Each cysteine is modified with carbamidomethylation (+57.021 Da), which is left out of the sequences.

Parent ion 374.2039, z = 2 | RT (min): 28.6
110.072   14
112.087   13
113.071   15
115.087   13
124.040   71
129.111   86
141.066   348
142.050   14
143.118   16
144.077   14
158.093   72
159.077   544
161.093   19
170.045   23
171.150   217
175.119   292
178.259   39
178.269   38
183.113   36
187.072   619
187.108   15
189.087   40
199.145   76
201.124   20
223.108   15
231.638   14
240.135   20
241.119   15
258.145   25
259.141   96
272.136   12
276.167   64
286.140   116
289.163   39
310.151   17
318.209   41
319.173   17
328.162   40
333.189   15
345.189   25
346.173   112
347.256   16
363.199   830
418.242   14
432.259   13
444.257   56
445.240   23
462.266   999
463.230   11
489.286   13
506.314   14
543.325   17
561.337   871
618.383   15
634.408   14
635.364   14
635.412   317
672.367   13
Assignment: GEVVSTR (99%)
Modifications: none
Calculated mass: 746.3923 Da
Matched intensity: 78%
Backbone bonds with an ion: 5 of 6
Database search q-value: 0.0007
From protein: C-terminal processing peptidase protein (ctpA, Q2K2W5)
Organism: Rhizobium etli
Neutral mass: 746.393 Da
What each peak is: 175.119: y1, 276.167: y2, 363.199: y3, 462.266: y4, 231.638: y4^2, 561.337: y5, 187.072: b2, 286.140: b3, 158.093: y1-NH3, 259.141: y2-NH3, 345.189: y3-H2O, 346.173: y3-NH3, 444.257: y4-H2O, 445.240: y4-NH3, 543.325: y5-H2O, 672.367: y6-H2O, 159.077: a2, 258.145: a3, 161.093: int(ST-CO), 171.150: int(VV-CO), 187.108: int(VS), 189.087: int(ST), 199.145: int(VV), 112.087: immonium R-NH3

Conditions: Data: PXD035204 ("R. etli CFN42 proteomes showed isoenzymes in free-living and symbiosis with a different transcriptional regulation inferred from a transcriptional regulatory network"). The biological source of the sample is Rhizobium etli CFN 42. Experimental condition: strain: CFN42; material: free-living cells; setting: free-living culture; time: 6 h growth; medium: minimal medium with ammonium chloride and succinate. The peptides result from digestion with trypsin. Which instrument and fragmentation? LTQ and HCD.